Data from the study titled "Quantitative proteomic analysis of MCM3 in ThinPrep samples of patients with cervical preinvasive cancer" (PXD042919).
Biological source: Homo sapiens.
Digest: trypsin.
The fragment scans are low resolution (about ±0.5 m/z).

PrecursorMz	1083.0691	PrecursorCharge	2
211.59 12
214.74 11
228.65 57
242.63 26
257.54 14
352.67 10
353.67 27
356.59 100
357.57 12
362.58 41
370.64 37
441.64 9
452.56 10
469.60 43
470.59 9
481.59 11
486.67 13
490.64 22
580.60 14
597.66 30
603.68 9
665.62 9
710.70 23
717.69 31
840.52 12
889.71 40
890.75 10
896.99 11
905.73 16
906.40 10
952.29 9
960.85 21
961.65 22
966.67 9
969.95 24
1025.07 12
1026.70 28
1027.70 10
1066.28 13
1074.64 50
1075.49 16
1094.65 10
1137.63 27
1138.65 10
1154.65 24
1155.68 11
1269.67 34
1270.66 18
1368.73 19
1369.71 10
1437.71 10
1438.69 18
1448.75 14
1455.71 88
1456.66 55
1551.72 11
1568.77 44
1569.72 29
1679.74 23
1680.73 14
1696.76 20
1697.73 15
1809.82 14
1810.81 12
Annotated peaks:
ion	m/z
y3	362.58
y4	490.64
y5	603.68
y6	717.69
y8	889.71
y9	1026.70
y10	1154.65
y11	1269.67
y12	1368.73
y13	1455.71
y14	1568.77
y16++	905.73
y17++	969.95
b3	356.59
b4	469.60
b5	597.66
b6	710.70
b13	1448.75
b4-NH3	452.56
b5-NH3	580.60
a4	441.64
b3 isotope	357.57
b4 isotope	470.59
y8 isotope	890.75
y9 isotope	1027.70
y10 isotope	1155.68
y11 isotope	1270.66
y12 isotope	1369.71
y13 isotope	1456.66
y14 isotope	1569.72
Peptide call: VQQLQISVDQHGDNLKNTK
Assignment confidence: 0.99
Chemical formula: C91H153N29O32 | Calculated monoisotopic mass: 2164.1236 Da | Intensity explained: 58% | Bond coverage: 14 of 18 | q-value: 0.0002 | Protein: Keratin, type II cytoskeletal 4 (KRT4, P19013) | Organism: Homo sapiens | Observed mass: 2164.124 Da | Order taken from the database: V1-Q2, G12-D13, N17-K19